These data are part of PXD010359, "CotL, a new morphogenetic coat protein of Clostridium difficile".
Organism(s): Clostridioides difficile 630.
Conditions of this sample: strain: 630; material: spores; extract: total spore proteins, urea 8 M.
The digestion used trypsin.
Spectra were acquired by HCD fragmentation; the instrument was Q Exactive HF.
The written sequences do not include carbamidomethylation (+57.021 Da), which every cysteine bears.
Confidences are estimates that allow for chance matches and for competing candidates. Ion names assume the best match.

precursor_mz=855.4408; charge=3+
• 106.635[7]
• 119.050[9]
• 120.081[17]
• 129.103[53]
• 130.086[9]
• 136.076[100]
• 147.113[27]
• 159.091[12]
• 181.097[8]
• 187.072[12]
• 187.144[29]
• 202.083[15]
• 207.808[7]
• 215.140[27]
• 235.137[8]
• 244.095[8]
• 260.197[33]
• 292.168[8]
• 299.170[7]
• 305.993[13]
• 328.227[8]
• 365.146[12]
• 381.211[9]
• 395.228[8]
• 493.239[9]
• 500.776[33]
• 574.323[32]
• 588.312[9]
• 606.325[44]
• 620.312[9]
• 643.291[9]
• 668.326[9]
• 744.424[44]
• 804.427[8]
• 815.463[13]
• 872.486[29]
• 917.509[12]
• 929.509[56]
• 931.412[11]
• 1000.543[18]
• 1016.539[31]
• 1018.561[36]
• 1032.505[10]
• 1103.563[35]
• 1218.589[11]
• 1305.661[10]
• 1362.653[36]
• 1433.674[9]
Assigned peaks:
ion	m/z
y1	147.11
y2	260.20
y5	574.32
y7	744.42
y8	815.46
y9	872.49
y10	929.51
y11	1016.54
y12	1103.56
y13	1218.59
y15	1362.65
y16	1433.67
b2	202.08
b3	365.15
b4	493.24
b5	606.33
b7	804.43
b8	917.51
b9	1018.56
y1-H2O	129.10
y1-NH3	130.09
b5-H2O	588.31
b9-H2O	1000.54
b9-H2O++	500.78
internal-AD	187.07
internal-TL-CO	187.14
internal-TL	215.14
internal-YK	292.17
internal-GIQ	299.17
Y immonium	136.08
Putative peptide: SNYKIPTLTIAGSDSSGGAGIQADLK
Confidence: 99%
Mods: none
Formula: C110H182N30O40
Calculated mass: 2563.3130 Da
Precursor mass error: -4.8 ppm
Backbone bonds with an ion: 19 of 25
Protein match: Hydroxymethylpyrimidine/phosphomethylpyrimidine kinase (thiD, Q186F5)
Residues whose order the peaks leave open: S1-N2, P6-T7, G12-S13, G20-I21, Q22-D24